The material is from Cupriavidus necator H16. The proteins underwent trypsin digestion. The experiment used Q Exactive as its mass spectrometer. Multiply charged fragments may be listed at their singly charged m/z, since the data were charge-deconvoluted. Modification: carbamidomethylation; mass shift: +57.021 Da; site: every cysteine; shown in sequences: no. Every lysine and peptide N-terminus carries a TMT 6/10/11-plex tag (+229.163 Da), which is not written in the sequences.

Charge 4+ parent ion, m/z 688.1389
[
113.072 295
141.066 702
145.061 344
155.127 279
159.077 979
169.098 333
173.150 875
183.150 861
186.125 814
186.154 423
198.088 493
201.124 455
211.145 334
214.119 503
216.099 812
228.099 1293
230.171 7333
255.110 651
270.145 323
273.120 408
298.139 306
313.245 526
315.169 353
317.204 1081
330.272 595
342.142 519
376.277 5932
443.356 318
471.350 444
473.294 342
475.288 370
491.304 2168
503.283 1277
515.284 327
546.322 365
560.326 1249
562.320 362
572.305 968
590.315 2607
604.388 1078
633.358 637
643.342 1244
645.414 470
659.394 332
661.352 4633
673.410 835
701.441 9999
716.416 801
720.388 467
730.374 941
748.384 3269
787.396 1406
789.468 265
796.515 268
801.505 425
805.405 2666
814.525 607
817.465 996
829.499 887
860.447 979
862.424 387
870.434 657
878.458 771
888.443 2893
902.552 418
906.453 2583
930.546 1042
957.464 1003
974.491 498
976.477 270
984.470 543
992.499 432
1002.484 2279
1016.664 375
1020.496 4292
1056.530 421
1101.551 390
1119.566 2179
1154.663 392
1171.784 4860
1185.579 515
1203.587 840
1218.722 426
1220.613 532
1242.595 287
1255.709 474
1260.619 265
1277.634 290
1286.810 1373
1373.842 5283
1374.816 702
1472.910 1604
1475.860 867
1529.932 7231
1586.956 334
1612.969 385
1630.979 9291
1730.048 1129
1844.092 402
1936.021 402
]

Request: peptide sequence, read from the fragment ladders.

Given a precursor m/z of 688.1389 and a charge of 4+, the neutral mass equals 2748.526 Da.

y ions in order from the C-terminus, measured from water plus a proton (19.018):
y1 376.277: +357.259 = K(+229.16)
y2 491.304: +115.027 = D
y3 604.388: +113.084 = L/I
y4 701.441: +97.053 = P
y5 814.525: +113.084 = L/I
y6 1171.784: +357.259 = K(+229.16)
y7 1286.810: +115.026 = D
y8 1373.842: +87.032 = S
y9 1472.910: +99.068 = V
y10 1529.932: +57.022 = G
y11 1630.979: +101.047 = T
y12 1730.048: +99.069 = V
y13 1844.092: +114.044 = N
Step from the last y ion to MH+: 905.44 = a stretch of undetermined residues

For the b series, read from the N-terminus and start from a proton (1.007):
b1 317.204: +316.197 = S with the terminal +229.16
b2 503.283: +186.079 = W
b3 590.315: +87.032 = S
b4 661.352: +71.037 = A
b5 748.384: +87.032 = S
b6 805.405: +57.021 = G
b7 906.453: +101.048 = T
b8 1020.496: +114.043 = N
b9 1119.566: +99.070 = V
b10 1220.613: +101.047 = T
b11 1277.634: +57.021 = G
b ion 1936.021: +658.387 = a stretch of undetermined residues

So the match is SWSASGTNVTGVSDKLPLDK, and its mass works out to 2748.527 Da. Caveat: nothing in these steps tells L from I.

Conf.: 0.99
Labelled peaks: 701.441 y_4 | 1630.979 y_11 | 230.171 tag ion | 1529.932 y_10 | 376.277 y_1 | 1373.842 y_8 | 1171.784 y_6 | 661.352 b_4 | 1020.496 b_8 | 748.384 b_5 | 888.443 b_7-H2O | 805.405 b_6 | 590.315 b_3 | 906.453 b_7 | 1002.484 b_8-H2O | 1119.566 b_9 | 491.304 y_2 | 1472.910 y_9 | 787.396 b_6-H2O | 1286.810 y_7 | 503.283 b_2 | 560.326 internal SDK | 643.342 b_4-H2O | 1730.048 y_12 | 317.204 b_1 | 604.388 y_3 | 159.077 internal SA | 572.305 b_3-H2O | 730.374 b_5-H2O | 183.150 internal LP-CO | 1203.587 b_10-NH3 | 673.410 internal SDKL | 186.125 internal NV-CO | 216.099 internal TN | 878.458 a_7 | 141.066 internal SA-H2O | 255.110 internal GTN-H2O | 633.358 a_4 | 814.525 y_5 | 1220.613 b_10 | 214.119 internal NV | 198.088 internal TN-H2O | 720.388 a_5 | 201.124 internal VT | 471.350 internal KL | 992.499 a_8 | 273.120 internal GTN | 1844.092 y_13 | 1936.021 b_15 | 1101.551 b_9-H2O | 1612.969 y_11-H2O | 475.288 a_2 | 562.320 a_3 | 315.169 internal TNV | 145.061 internal SG | 473.294 y_2-H2O | 211.145 internal LP | 659.394 internal VSDK | 443.356 internal KL-CO | 1277.634 b_11 | 796.515 y_5-H2O | 1260.619 b_11-NH3